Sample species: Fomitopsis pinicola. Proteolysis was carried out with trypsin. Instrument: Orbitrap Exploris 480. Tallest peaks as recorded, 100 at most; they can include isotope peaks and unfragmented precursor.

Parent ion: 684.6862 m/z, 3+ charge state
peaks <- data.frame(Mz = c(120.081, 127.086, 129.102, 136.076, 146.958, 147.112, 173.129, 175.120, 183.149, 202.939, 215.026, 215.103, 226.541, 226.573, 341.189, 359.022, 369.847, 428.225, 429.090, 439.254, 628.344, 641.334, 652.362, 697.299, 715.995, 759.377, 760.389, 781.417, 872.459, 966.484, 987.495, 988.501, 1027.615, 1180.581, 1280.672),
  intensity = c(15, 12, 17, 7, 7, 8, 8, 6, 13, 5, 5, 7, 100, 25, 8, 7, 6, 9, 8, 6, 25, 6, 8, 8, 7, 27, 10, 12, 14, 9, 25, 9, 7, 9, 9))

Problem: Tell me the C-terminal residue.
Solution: Lysine (K).

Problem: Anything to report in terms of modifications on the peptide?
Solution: No, there is none to report.

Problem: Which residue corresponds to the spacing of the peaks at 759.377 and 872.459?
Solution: A residue mass of 113.084, that of leucine or isoleucine (L/I), matches the observed gap of 113.082.

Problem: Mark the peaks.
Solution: 129.102 y1-H2O, 147.112 y1, 183.149 a2, 341.189 y3, 428.225 y4, 439.254 b4, 628.344 y6, 652.362 b6, 759.377 y7, 781.417 b7, 872.459 y8, 966.484 b9, 987.495 y9, 988.501 y9+i, 1180.581 b11

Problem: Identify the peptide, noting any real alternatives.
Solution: IPIDVNEANVDLMSLSGHK
Match probability: 0.99

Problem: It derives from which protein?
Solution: cysteine desulfurase (DAEQUDRAFT_726113, A0A165QQU0, Daedalea quercina), residues 267 to 285.

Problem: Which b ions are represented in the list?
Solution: b4, b6, b7, b9 and b11.

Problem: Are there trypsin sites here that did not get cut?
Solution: No missed sites.

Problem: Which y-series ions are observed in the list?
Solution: y1, y3, y4, y6, y7, y8 and y9.